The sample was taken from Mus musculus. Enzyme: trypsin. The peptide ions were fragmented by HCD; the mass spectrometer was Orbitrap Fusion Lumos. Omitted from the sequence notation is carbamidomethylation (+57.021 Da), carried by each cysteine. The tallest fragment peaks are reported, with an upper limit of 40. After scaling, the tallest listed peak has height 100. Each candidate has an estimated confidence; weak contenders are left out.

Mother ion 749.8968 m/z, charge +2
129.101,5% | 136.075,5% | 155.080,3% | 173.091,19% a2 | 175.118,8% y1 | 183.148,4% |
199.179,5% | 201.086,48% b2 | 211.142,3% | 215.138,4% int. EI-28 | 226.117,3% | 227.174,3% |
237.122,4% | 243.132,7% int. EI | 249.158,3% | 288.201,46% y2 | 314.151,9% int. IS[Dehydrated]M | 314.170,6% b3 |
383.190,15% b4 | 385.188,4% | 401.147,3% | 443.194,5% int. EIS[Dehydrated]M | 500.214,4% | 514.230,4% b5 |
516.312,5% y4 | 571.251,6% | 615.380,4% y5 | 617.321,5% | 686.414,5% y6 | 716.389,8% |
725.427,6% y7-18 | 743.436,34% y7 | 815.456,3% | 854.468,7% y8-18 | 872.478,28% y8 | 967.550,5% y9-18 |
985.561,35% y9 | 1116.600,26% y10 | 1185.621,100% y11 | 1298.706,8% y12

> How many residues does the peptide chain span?
Its length is 14 residues.

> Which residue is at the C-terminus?
Arginine, written R.

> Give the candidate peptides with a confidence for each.
AEIS[Dehydrated]MLEGAVLDIR
Chance of being right: 90%